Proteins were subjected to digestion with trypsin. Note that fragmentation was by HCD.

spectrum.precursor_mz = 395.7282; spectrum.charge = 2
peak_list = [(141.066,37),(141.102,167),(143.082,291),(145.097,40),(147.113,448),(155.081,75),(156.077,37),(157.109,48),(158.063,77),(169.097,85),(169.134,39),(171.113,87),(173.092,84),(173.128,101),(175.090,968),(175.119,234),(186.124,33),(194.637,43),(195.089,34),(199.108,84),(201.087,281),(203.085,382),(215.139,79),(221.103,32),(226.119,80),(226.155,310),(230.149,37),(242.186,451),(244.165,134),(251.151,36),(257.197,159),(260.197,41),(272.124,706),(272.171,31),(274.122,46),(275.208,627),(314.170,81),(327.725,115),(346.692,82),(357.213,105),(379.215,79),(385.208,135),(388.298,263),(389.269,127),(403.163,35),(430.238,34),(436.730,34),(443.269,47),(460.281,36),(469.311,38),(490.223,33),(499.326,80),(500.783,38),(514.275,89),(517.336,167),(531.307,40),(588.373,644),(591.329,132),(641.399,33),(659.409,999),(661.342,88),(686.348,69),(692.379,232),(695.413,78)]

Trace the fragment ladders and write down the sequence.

With m/z 395.7282 and charge 2+, the precursor has a neutral mass of 789.442 Da.

y ladder (C-terminus first), start = water + proton (19.018):
y1 147.113: +128.095 = K
y2 275.208: +128.095 = K
y4 517.336: +242.128 = a gap (could be E + L/I, or K + N, in either order)
y5 588.373: +71.037 = A
y6 659.409: +71.036 = A
Delta mass, final y ion to intact peptide (MH+): 131.04 = M

The b-ion series, read from the N-terminus, with a start of 1.007 (one proton):
b2 203.085: +202.078 = a gap (could be A + M, or D + S, or T + T, in either order)
b3 274.122: +71.037 = A
b4 403.163: +129.041 = E
Last b ion to whole peptide (MH+, less water): 369.28 = an unassigned stretch

Given the precursor mass, the b ion at 403.163 and the y ion at 275.208 break bonds that are 113.09 apart: L/I

matched_peptide = MAAEIKK; calculated_mass = 789.442 Da. The ladders do not distinguish L from I.

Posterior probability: 0.99
Annotated peaks: int(AA) 143.082; y1 147.113; int(AE-CO) 173.092; a2 175.090; int(AE) 201.087; b2 203.085; int(IK) 242.186; y2-H2O 257.197; int(AAE) 272.124; b3 274.122; y2 275.208; int(AEI) 314.170; int(AAEI) 385.208; b4 403.163; y4-H2O 499.326; y4 517.336; y5 588.373; y6-H2O 641.399; y6 659.409